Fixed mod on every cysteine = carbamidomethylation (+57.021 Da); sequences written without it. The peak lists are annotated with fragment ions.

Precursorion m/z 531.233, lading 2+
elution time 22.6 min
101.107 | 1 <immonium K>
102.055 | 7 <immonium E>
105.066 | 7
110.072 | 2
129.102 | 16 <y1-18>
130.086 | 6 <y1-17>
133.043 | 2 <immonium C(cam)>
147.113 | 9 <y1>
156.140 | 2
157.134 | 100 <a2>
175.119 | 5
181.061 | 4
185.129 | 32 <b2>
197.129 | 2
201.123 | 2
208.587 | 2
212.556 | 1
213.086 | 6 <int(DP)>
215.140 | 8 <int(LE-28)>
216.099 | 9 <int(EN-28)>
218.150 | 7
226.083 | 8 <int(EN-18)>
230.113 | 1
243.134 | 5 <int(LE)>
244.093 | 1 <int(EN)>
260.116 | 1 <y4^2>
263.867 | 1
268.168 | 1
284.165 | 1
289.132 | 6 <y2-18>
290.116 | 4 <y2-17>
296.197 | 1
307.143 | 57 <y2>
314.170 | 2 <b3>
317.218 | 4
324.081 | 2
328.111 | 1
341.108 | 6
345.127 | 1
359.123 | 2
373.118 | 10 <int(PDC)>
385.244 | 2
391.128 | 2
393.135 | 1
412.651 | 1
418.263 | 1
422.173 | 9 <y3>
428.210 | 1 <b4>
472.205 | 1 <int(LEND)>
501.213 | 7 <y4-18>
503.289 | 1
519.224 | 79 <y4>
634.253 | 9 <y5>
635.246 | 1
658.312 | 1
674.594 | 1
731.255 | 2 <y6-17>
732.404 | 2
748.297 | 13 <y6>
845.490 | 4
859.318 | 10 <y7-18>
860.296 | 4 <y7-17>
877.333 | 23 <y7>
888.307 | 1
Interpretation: ALENDPDCK [very strong]
Molecular formula: C42H68N12O18S | Calculated monoisotopic mass: 1060.4495 Da | Intensity explained: 85% | Cleavages seen: 7 of 8 | Protein match: Plastin-1 (PLS1, Q14651) | Species: Homo sapiens

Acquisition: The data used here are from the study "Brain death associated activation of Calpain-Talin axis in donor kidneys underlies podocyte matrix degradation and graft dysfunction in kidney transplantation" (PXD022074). The sample comes from Homo sapiens. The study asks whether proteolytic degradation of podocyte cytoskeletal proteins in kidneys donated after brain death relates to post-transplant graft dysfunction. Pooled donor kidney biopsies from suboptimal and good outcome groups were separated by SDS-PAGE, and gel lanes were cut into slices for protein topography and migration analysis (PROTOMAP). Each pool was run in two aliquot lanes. Recorded for this sample: run type: fraction series; material: kidney cortex biopsy, pooled; fraction: gel slice 11. Digestion protease: trypsin. Instrument = Q Exactive HF.